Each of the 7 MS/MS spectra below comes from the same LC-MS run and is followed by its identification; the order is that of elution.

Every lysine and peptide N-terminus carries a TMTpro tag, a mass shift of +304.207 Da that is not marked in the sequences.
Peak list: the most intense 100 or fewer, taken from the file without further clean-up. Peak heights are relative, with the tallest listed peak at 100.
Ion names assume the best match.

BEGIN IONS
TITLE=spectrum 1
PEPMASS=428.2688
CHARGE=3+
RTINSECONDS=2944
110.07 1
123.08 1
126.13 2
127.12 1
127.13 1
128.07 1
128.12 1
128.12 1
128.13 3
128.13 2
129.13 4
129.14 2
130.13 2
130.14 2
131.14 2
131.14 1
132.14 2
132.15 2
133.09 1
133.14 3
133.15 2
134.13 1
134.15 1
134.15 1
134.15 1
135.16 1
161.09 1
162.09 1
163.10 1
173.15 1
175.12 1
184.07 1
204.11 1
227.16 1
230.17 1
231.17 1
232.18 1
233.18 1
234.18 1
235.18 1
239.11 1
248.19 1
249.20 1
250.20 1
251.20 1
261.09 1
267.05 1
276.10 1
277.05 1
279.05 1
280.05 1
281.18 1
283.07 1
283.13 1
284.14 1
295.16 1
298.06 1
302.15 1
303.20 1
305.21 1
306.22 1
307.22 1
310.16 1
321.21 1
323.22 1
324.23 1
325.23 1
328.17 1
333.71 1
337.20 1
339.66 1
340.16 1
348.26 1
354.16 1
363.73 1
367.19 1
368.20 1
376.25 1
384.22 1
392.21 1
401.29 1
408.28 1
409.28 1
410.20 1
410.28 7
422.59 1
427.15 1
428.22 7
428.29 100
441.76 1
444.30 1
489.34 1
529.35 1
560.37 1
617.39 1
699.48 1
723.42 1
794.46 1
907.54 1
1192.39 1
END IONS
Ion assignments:
175.12 → y1 +R
401.29 → y3 +LI
529.35 → y4 +Q
333.71 → y5++ +H
723.42 → y6 +G
794.46 → y7 +A
907.54 → y8 +L
376.25 → b1 +A
489.34 → b2 +L
560.37 → b3 +A
617.39 → b4 +G
441.76 → b6++ +HQ
348.26 → a1
422.59 → prec-NH3+++
110.07 → Imm-H
305.21 → whole tag
126.13 → reporter ion
127.12 → reporter ion
127.13 → reporter ion
128.12 → reporter ion
128.12 → reporter ion
128.13 → reporter ion
128.13 → reporter ion
129.13 → reporter ion
129.14 → reporter ion
130.13 → reporter ion
130.14 → reporter ion
131.14 → reporter ion
131.14 → reporter ion
132.14 → reporter ion
132.15 → reporter ion
133.14 → reporter ion
133.15 → reporter ion
134.15 → reporter ion
134.15 → reporter ion
134.15 → reporter ion
135.16 → reporter ion
Proposed sequence: ALAGHQLIR
Certainty: 90%
Alternative assignments: none
Error: +0.3 ppm | Share of listed intensity explained: 22% | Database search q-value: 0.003 | Neutral mass: 1281.785 Da | Specificity: one end was not made by the enzyme | Order not shown by the fragments: none

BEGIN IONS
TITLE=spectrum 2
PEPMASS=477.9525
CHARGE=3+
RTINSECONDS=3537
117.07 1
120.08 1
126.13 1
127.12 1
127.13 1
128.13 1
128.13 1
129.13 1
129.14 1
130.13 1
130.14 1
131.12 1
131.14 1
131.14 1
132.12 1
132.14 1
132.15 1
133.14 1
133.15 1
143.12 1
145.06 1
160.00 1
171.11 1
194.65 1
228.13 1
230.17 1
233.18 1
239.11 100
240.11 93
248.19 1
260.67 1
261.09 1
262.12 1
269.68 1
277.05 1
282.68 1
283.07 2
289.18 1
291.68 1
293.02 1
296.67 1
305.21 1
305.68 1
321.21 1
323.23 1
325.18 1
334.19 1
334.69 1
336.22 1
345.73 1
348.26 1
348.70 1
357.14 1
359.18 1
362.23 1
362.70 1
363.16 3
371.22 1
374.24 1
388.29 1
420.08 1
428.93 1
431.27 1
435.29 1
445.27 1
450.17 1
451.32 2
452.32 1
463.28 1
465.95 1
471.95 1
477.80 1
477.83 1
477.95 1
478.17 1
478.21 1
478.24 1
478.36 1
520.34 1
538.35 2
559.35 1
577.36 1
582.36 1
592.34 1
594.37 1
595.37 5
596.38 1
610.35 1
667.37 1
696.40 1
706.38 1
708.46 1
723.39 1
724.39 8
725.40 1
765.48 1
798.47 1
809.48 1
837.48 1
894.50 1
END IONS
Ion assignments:
451.32 → y1 +K
538.35 → y2 +S
269.68 → y2++
595.37 → y3 +G
708.46 → y4 +L
765.48 → y5 +G
362.23 → b1 +G
463.28 → b2 +T
610.35 → b3 +F
667.37 → b4 +G
724.39 → b5 +G
837.48 → b6 +L
894.50 → b7 +G
520.34 → y2-H2O
260.67 → y2-H2O++
577.36 → y3-H2O
289.18 → y3-H2O++
345.73 → y4-H2O++
374.24 → y5-H2O++
445.27 → b2-H2O
592.34 → b3-H2O
706.38 → b5-H2O
435.29 → a2
582.36 → a3
696.40 → a5
809.48 → a6
471.95 → prec-H2O+++
477.95 → prec+++
120.08 → Imm-F
305.21 → whole tag
126.13 → reporter ion
127.12 → reporter ion
127.13 → reporter ion
128.13 → reporter ion
128.13 → reporter ion
129.13 → reporter ion
129.14 → reporter ion
130.13 → reporter ion
130.14 → reporter ion
131.14 → reporter ion
131.14 → reporter ion
132.14 → reporter ion
132.15 → reporter ion
133.14 → reporter ion
133.15 → reporter ion
452.32 → y1 13C
596.38 → y3 13C
725.40 → b5 13C
Proposed sequence: GTFGGLGSK
Certainty: 99%
Alternative assignments: none
Error: -1.5 ppm | Share of listed intensity explained: 16% | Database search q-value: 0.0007 | Neutral mass: 1430.836 Da | Specificity: one end was not made by the enzyme | Order not shown by the fragments: none

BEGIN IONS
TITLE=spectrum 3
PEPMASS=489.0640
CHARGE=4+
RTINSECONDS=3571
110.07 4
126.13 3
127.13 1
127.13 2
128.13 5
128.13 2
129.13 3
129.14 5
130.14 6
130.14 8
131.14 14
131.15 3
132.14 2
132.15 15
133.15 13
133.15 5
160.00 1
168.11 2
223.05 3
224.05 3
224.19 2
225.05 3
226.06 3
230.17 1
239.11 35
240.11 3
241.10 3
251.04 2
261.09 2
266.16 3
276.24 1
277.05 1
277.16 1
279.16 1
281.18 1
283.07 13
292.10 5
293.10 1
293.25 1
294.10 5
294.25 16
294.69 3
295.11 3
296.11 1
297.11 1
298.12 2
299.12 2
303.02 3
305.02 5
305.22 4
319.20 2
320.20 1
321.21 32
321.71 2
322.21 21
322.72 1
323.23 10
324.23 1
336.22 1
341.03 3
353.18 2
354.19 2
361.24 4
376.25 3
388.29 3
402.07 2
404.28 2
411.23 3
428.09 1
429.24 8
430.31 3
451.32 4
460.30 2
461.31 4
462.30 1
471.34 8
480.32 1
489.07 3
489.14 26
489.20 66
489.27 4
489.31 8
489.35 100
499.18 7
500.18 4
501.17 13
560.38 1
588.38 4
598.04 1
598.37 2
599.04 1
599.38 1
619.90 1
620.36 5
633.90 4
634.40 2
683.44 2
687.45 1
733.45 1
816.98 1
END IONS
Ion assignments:
451.32 → y1 +K
588.38 → y2 +H
294.69 → y2++
687.45 → y3 +V
560.38 → y4++ +K
404.28 → b1 +V
620.36 → b3 +TD
733.45 → b4 +L
633.90 → b6++ +TK
683.44 → b7++ +V
489.07 → prec++++
110.07 → Imm-H
305.22 → whole tag
126.13 → reporter ion
127.13 → reporter ion
127.13 → reporter ion
128.13 → reporter ion
128.13 → reporter ion
129.13 → reporter ion
129.14 → reporter ion
130.14 → reporter ion
130.14 → reporter ion
131.14 → reporter ion
131.15 → reporter ion
132.14 → reporter ion
132.15 → reporter ion
133.15 → reporter ion
133.15 → reporter ion
634.40 → b6++ 13C
Proposed sequence: VTDLTKVHK
Certainty: 90%
Alternative assignments: none
Error: +1.5 ppm | Share of listed intensity explained: 21% | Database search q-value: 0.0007 | Neutral mass: 1952.227 Da | Specificity: one end was not made by the enzyme | Order not shown by the fragments: T2-D3

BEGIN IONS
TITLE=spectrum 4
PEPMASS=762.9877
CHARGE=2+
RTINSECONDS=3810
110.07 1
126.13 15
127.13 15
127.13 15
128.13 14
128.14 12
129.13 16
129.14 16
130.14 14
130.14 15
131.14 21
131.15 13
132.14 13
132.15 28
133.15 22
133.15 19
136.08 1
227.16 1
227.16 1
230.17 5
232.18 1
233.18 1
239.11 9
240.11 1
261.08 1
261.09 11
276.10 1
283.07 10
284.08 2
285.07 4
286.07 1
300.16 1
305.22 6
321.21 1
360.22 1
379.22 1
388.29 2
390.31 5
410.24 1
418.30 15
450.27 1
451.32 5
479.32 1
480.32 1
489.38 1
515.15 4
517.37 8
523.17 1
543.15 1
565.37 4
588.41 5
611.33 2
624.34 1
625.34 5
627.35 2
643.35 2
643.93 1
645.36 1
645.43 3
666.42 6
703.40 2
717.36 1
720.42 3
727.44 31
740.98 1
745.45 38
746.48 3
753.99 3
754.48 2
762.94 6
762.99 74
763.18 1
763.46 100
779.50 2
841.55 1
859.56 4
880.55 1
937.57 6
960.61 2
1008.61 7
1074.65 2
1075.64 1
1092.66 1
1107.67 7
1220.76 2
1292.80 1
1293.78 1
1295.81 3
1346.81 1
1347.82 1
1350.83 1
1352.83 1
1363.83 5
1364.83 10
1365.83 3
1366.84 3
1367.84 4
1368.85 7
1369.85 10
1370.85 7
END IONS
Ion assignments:
451.32 → y1 +K
565.37 → y2 +N
666.42 → y3 +T
779.50 → y4 +L
880.55 → y5 +T
937.57 → y6 +G
1008.61 → y7 +A
1107.67 → y8 +V
418.30 → b1 +I
517.37 → b2 +V
588.41 → b3 +A
645.43 → b4 +G
746.48 → b5 +T
859.56 → b6 +L
960.61 → b7 +T
1074.65 → b8 +N
841.55 → b6-H2O
390.31 → a1
489.38 → a2
753.99 → prec-H2O++
754.48 → prec-NH3++
762.99 → prec++
305.22 → whole tag
126.13 → reporter ion
127.13 → reporter ion
127.13 → reporter ion
128.13 → reporter ion
128.14 → reporter ion
129.13 → reporter ion
129.14 → reporter ion
130.14 → reporter ion
130.14 → reporter ion
131.14 → reporter ion
131.15 → reporter ion
132.14 → reporter ion
132.15 → reporter ion
133.15 → reporter ion
133.15 → reporter ion
Proposed sequence: IVAGTLTNK
Certainty: 99%
Alternative assignments: none
Error: +5.0 ppm | Share of listed intensity explained: 56% | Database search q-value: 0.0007 | Neutral mass: 1523.961 Da | Specificity: one end was not made by the enzyme | Order not shown by the fragments: none

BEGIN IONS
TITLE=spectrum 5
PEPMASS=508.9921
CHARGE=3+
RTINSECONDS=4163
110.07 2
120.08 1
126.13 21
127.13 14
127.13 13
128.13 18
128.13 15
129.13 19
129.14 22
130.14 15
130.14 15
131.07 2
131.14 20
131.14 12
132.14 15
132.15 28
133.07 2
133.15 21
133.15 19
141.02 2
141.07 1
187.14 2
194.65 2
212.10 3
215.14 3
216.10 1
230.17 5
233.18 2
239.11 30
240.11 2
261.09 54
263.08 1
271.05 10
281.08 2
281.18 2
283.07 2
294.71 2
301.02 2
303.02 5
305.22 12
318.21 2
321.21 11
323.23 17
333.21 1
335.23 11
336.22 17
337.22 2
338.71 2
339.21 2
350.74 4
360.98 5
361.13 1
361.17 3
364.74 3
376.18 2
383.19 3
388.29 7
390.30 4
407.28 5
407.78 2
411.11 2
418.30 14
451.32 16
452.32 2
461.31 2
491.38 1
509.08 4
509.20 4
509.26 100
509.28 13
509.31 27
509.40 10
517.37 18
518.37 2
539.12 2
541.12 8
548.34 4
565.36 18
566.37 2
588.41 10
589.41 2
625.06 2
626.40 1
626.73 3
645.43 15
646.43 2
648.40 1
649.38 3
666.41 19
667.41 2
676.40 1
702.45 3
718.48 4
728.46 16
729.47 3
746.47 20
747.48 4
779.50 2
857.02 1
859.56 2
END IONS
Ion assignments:
451.32 → y1 +K
565.36 → y2 +N
666.41 → y3 +T
779.50 → y4 +L
418.30 → b1 +I
517.37 → b2 +V
588.41 → b3 +A
645.43 → b4 +G
746.47 → b5 +T
859.56 → b6 +L
548.34 → y2-NH3
648.40 → y3-H2O
649.38 → y3-NH3
728.46 → b5-H2O
390.30 → a1
718.48 → a5
305.22 → whole tag
126.13 → reporter ion
127.13 → reporter ion
127.13 → reporter ion
128.13 → reporter ion
128.13 → reporter ion
129.13 → reporter ion
129.14 → reporter ion
130.14 → reporter ion
130.14 → reporter ion
131.14 → reporter ion
131.14 → reporter ion
132.14 → reporter ion
132.15 → reporter ion
133.15 → reporter ion
133.15 → reporter ion
452.32 → y1 13C
518.37 → b2 13C
566.37 → y2 13C
589.41 → b3 13C
646.43 → b4 13C
667.41 → y3 13C
729.47 → b5-H2O 13C
747.48 → b5 13C
Proposed sequence: IVAGTLTNK
Certainty: 99%
Alternative assignments: none
Error: +0.8 ppm | Share of listed intensity explained: 52% | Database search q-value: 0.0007 | Neutral mass: 1523.954 Da | Specificity: one end was not made by the enzyme | Order not shown by the fragments: none

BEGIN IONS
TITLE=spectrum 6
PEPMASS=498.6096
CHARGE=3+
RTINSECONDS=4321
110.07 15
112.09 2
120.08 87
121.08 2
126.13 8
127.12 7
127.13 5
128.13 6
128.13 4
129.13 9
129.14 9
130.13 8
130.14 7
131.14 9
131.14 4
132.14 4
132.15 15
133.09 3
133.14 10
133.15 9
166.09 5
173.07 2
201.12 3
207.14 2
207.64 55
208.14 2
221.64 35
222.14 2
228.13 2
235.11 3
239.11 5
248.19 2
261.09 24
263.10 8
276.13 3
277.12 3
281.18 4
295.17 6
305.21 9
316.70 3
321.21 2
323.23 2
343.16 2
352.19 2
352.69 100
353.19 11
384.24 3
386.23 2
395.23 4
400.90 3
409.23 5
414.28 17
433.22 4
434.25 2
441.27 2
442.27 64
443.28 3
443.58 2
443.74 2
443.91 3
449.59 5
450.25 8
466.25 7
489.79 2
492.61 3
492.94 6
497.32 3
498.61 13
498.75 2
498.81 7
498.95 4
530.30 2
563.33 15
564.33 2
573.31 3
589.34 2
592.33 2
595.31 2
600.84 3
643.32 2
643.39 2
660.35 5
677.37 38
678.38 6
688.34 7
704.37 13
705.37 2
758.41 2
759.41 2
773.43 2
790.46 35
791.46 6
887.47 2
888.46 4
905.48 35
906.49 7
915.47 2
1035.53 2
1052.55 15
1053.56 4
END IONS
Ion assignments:
166.09 → y1 +F
450.25 → y3 +RQ
563.33 → y4 +L
677.37 → y5 +N
790.46 → y6 +L
905.48 → y7 +D
1052.55 → y8 +F
442.27 → b1 +H
221.64 → b1++
589.34 → b2 +F
295.17 → b2++
704.37 → b3 +D
352.69 → b3++
409.23 → b4++ +L
466.25 → b5++ +N
600.84 → b7++ +LR
276.13 → y2-H2O
277.12 → y2-NH3
433.22 → y3-NH3
660.35 → y5-NH3
773.43 → y6-NH3
887.47 → y7-H2O
888.46 → y7-NH3
1035.53 → y8-NH3
592.33 → b7-NH3++
414.28 → a1
492.61 → prec-H2O+++
492.94 → prec-NH3+++
498.61 → prec+++
228.13 → internal-LN
235.11 → internal-FD-CO
263.10 → internal-FD
343.16 → internal-DLN
384.24 → internal-NLR
497.32 → internal-LNLR
110.07 → Imm-H
112.09 → Imm-R-NH3
120.08 → Imm-F
305.21 → whole tag
126.13 → reporter ion
127.12 → reporter ion
127.13 → reporter ion
128.13 → reporter ion
128.13 → reporter ion
129.13 → reporter ion
129.14 → reporter ion
130.13 → reporter ion
130.14 → reporter ion
131.14 → reporter ion
131.14 → reporter ion
132.14 → reporter ion
132.15 → reporter ion
133.14 → reporter ion
133.15 → reporter ion
121.08 → Imm-F 13C
222.14 → b1++ 13C
353.19 → b3++ 13C
443.28 → b1 13C
498.95 → prec+++ 13C
564.33 → y4 13C
678.38 → y5 13C
705.37 → b3 13C
791.46 → y6 13C
906.49 → y7 13C
1053.56 → y8 13C
Proposed sequence: HFDLNLRQF
Certainty: 99%
Alternative assignments: none
Error: -2.8 ppm | Share of listed intensity explained: 81% | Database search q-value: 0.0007 | Neutral mass: 1492.807 Da | Specificity: one end was not made by the enzyme | Order not shown by the fragments: none

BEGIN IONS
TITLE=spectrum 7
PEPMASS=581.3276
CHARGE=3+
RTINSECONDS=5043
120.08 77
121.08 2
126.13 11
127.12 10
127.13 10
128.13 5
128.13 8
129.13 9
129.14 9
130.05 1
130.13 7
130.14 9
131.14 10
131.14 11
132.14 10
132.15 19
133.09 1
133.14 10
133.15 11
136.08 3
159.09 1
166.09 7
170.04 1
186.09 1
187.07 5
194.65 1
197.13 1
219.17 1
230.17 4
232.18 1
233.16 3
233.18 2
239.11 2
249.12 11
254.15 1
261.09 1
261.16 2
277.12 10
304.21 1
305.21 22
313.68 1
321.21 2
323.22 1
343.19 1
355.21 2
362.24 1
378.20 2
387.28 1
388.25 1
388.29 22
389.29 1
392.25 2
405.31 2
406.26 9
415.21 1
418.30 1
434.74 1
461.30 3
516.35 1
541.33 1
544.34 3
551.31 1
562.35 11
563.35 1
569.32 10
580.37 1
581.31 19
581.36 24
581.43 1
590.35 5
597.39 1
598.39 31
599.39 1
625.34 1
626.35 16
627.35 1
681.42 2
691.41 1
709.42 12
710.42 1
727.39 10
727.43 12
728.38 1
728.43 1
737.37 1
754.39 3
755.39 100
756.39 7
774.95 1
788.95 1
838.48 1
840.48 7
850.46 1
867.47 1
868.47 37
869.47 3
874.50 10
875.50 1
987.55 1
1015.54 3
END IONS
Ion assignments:
166.09 → y1 +F
598.39 → y2 +K
727.43 → y3 +E
874.50 → y4 +F
406.26 → b1 +T
569.32 → b2 +Y
626.35 → b3 +G
755.39 → b4 +E
868.47 → b5 +I
1015.54 → b6 +F
788.95 → b8++ +EK
709.42 → y3-H2O
355.21 → y3-H2O++
551.31 → b2-H2O
737.37 → b4-H2O
850.46 → b5-H2O
541.33 → a2
727.39 → a4
840.48 → a5
987.55 → a6
187.07 → internal-GE
233.16 → internal-IF-CO
249.12 → internal-FE-CO
261.16 → internal-IF
277.12 → internal-FE
544.34 → internal-EK-H2O
562.35 → internal-EK
120.08 → Imm-F
136.08 → Imm-Y
305.21 → whole tag
126.13 → reporter ion
127.12 → reporter ion
127.13 → reporter ion
128.13 → reporter ion
128.13 → reporter ion
129.13 → reporter ion
129.14 → reporter ion
130.13 → reporter ion
130.14 → reporter ion
131.14 → reporter ion
131.14 → reporter ion
132.14 → reporter ion
132.15 → reporter ion
133.14 → reporter ion
133.15 → reporter ion
121.08 → Imm-F 13C
563.35 → internal-EK 13C
599.39 → y2 13C
627.35 → b3 13C
710.42 → y3-H2O 13C
728.43 → y3 13C
756.39 → b4 13C
869.47 → b5 13C
875.50 → y4 13C
Proposed sequence: TYGEIFEKF
Certainty: 99%
Alternative assignments: none
Error: +1.5 ppm | Share of listed intensity explained: 83% | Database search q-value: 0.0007 | Neutral mass: 1740.961 Da | Specificity: one end was not made by the enzyme | Order not shown by the fragments: none

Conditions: Sampled organism(s): Homo sapiens. The study asks how MEK inhibition changes the repertoire of MHC-I-presented peptides in NRAS or BRAF mutant melanoma cell lines. Quantitative immunopeptidomics, with ubiquitination and protein expression profiling, compared MEK inhibitor-treated cells with controls to find upregulated tumor antigens that can then be targeted with pMHC-specific T cell engagers and antibody drug conjugates. Proteolysis: trypsin. Which instrument and fragmentation? Orbitrap Exploris 480 and HCD.